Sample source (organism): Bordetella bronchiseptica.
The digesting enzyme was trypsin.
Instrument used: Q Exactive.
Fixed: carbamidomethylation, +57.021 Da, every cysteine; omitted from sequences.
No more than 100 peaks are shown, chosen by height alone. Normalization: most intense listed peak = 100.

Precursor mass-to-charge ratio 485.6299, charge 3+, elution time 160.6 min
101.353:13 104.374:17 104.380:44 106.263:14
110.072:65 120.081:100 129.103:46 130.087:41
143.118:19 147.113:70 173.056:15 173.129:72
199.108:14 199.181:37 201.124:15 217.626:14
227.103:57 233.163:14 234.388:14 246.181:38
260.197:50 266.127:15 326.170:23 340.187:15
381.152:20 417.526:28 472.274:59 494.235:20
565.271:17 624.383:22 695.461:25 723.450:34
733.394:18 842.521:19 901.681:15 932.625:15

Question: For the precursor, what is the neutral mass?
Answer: Subtract 1.00728 from the m/z and multiply the result by 3: 1453.868 Da.

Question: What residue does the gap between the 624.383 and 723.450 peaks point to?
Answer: A gap of 99.067 fits valine (V), residue mass 99.068.

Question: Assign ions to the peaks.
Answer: 147.113: y1, 246.181: y2, 472.274: y4, 201.124: b2, 624.383: b6, 723.450: b7, 129.103: y1-H2O, 130.087: y1-NH3, 173.129: a2, 199.108: PE-CO internal, 227.103: PE internal, 326.170: PEV internal, 340.187: IPE internal, 120.081: immonium F

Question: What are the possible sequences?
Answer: {"SLVRPAVFIPEVK": "high, 99%"}

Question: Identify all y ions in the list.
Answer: y1, y2 and y4.

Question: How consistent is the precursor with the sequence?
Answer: The computed m/z is 485.6292; the error is therefore +1.5 ppm.